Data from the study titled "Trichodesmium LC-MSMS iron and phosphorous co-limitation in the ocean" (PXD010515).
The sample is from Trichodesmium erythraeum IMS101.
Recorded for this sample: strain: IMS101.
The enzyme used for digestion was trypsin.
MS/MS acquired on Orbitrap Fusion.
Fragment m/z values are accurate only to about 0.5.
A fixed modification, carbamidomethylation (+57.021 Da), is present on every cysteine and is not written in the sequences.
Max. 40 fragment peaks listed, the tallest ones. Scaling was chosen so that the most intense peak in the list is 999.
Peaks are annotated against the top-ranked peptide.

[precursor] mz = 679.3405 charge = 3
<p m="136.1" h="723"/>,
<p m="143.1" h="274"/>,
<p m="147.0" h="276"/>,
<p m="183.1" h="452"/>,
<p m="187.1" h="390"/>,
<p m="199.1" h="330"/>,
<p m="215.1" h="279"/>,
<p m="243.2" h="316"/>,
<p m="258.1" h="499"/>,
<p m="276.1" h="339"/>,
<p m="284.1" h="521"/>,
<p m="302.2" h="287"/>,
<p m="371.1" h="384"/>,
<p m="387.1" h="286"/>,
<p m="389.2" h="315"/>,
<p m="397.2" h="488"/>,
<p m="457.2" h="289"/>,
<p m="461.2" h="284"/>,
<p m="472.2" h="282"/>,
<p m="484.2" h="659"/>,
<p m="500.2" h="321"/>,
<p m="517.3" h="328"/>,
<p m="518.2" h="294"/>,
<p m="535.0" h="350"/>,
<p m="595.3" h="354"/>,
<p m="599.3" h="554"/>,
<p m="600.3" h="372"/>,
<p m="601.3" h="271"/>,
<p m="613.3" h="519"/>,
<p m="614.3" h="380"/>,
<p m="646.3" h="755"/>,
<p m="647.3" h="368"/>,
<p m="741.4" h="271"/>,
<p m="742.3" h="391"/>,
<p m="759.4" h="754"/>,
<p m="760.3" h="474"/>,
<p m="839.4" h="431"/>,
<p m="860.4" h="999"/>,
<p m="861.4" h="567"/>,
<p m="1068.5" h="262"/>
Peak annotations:
147.0: y(1) +K
276.1: y(2) +E
389.2: y(3) +I
517.3: y(4) +Q
646.3: y(5) +E
759.4: y(6) +L
860.4: y(7) +T
302.2: b(3) +EAT
613.3: b(6) +LPT
741.4: y(6)-H2O
183.1: b(2)-H2O
284.1: b(3)-H2O
397.2: b(4)-H2O
595.3: b(6)-H2O
136.1: imm. Y
647.3: y(5) 13C
861.4: y(7) 13C
Assignment: EATLPTIGDDYTLEQIEK (secure)
Formula: C89H142N20O34 | Theoretical neutral mass: 2034.9997 Da | Cleavages seen: 9 of 17 | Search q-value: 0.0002 | Protein: SnoaL-like domain-containing protein (Tery_5020, Q10UZ2) | Residues: 40-57 | Species: Trichodesmium erythraeum | Order not shown by the fragments: E1-T3, L4-T6, I7-Y11